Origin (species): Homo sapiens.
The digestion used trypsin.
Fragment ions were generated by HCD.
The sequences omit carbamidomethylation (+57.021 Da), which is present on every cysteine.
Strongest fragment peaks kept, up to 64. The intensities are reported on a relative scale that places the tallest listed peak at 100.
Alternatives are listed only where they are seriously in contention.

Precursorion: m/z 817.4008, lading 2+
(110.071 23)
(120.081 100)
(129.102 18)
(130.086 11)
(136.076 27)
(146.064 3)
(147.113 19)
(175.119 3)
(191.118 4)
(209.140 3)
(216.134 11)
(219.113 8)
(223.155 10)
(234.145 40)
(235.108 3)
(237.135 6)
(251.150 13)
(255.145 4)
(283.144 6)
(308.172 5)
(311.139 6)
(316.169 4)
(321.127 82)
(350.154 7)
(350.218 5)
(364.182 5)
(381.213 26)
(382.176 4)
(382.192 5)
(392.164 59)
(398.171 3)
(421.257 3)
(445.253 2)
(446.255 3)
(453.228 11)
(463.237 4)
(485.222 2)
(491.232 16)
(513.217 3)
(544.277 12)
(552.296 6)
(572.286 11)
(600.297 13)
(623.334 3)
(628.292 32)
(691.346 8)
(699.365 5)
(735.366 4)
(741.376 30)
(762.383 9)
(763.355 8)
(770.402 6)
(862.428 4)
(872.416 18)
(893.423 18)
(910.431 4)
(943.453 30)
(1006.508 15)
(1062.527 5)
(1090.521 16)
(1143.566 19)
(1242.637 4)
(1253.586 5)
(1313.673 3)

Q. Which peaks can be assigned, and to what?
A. y1 +K = 147.113, y2 +S = 234.145, y3 +F = 381.213, y4 +Y = 544.277, y5 +F = 691.346, y6 +A = 762.383, y7 +M = 893.423, y8 +L = 1006.508, y9 +H = 1143.566, y9^2+ = 572.286, y10 +V = 1242.637, y11 +A = 1313.673, b2 +[+42.0106]-MF = 321.127, b3 +A = 392.164, b4 +V = 491.232, b5 +H = 628.292, b6 +L = 741.376, b7 +M = 872.416, b8 +A = 943.453, b9 +F = 1090.521, b10 +Y = 1253.586, y1-18 = 129.102, y1-17 = 130.086, y2-18 = 216.134, a1 = 146.064, a4 = 463.237, a5 = 600.297, a9 = 1062.527, int. FA-28 = 191.118, int. VH-28 = 209.140, int. FA = 219.113, int. HL-28 = 223.155, int. FS = 235.108, int. VH = 237.135, int. HL = 251.150, int. FY-28 = 283.144, int. AVH = 308.172, int. FY = 311.139, int. LMA = 316.169, int. MAF = 350.154, int. VHL = 350.218, int. AFY = 382.176, int. HLM = 382.192, int. YFS = 398.171, int. AVHL = 421.257, int. HLMA = 453.228, int. MAFY = 513.217, immonium H = 110.071, immonium F = 120.081, immonium Y = 136.076

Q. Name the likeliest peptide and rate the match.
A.
1) [+42.0106]-MFAVHLMAFYFSK, probability 99%